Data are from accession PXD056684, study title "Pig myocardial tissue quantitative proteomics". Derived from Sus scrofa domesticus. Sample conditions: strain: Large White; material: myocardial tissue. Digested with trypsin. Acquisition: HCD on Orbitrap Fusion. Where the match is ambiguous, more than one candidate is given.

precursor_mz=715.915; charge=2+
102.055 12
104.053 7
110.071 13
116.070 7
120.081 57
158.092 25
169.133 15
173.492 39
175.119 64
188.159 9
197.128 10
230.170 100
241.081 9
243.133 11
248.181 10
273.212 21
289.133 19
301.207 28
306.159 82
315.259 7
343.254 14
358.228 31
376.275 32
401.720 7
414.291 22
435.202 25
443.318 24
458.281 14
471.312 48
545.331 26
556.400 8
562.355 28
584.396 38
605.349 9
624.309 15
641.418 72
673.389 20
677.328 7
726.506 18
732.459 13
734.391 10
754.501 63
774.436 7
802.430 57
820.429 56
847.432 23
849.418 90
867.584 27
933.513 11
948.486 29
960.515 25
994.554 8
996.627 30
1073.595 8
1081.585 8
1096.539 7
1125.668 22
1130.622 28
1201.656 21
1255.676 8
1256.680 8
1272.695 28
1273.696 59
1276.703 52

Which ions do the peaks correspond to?
175.119: y1 +R, 306.159: y2 +M, 435.202: y3 +E, 677.328: y5 +LE, 847.432: y7 +GL, 960.515: y8 +L, 1073.595: y9 +L, 1130.622: y10 +G, 301.207: b1 +[TMT6plex]-A, 358.228: b2 +G, 471.312: b3 +L, 584.396: b4 +L, 641.418: b5 +G, 754.501: b6 +L, 867.584: b7 +L, 996.627: b8 +E, 1125.668: b9 +E, 158.092: y1-17, 289.133: y2-17, 273.212: a1, 443.318: a3, 556.400: a4, 726.506: a6, 243.133: int(LE), 102.055: E immonium, 104.053: M immonium, 230.170: tag ion

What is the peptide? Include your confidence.
1. [TMT6plex]-AGLLGLLEEMR: near certain, 99%
Probable co-eluting peptide: [TMT6plex]-IDFEDVIAEPEGTHSFDGIWK[TMT6plex]/4 at m/z 716.62, with 376.275: y1, 458.281: b2, 562.355: y2, 605.349: b3, 732.459: y4, 734.391: b4, 849.418: b5, 948.486: b6, 994.554: y6, 1081.585: y7